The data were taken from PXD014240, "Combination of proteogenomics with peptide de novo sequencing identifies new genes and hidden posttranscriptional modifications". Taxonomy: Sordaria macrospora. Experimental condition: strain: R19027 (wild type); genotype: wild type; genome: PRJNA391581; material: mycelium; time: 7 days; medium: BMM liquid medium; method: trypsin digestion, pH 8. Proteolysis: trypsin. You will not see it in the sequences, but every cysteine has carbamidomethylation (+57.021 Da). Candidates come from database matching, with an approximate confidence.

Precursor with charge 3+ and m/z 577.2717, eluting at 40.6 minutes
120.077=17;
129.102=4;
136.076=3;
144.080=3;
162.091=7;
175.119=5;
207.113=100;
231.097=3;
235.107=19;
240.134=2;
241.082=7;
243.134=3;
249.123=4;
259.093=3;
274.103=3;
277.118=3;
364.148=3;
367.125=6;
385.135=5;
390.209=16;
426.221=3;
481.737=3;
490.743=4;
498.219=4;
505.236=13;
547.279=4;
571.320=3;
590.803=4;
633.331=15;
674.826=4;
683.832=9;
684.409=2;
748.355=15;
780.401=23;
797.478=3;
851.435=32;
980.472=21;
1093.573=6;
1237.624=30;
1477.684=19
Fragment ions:
m/z 175.12: y1 +R
m/z 390.21: y3 +SQ
m/z 505.24: y4 +D
m/z 633.33: y5 +K
m/z 780.40: y6 +F
m/z 851.44: y7 +A
m/z 426.22: y7++
m/z 980.47: y8 +E
m/z 490.74: y8++
m/z 1093.57: y9 +L
m/z 547.28: y9++
m/z 590.80: y10++ +S
m/z 1237.62: y11 +G
m/z 683.83: y12++ +E
m/z 748.36: y13++ +E
m/z 235.11: b2 +SF
m/z 364.15: b3 +E
m/z 481.74: y8-H2O++
m/z 674.83: y12-H2O++
m/z 1477.68: y13-H2O
m/z 207.11: a2
m/z 231.10: int EE-CO
m/z 241.08: int EE-H2O
m/z 243.13: int LE
m/z 249.12: int FE-CO
m/z 259.09: int EE
m/z 274.10: int EGS
m/z 277.12: int FE
Match: SFEEGSLEAFKDSQR
Estimated probability: 99%
Not ruled out: none
Precursor mass error: -1.3 ppm | Cleavages seen: 12 of 14 | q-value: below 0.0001 | Source protein: Dipeptidyl peptidase 3 (SMACR_04358, A0A8S9A2N1) | Location: 347-361 | Taxon: Sordaria macrospora | Observed mass: 1728.793 Da | Residues whose order the peaks leave open: S1-F2, S13-Q14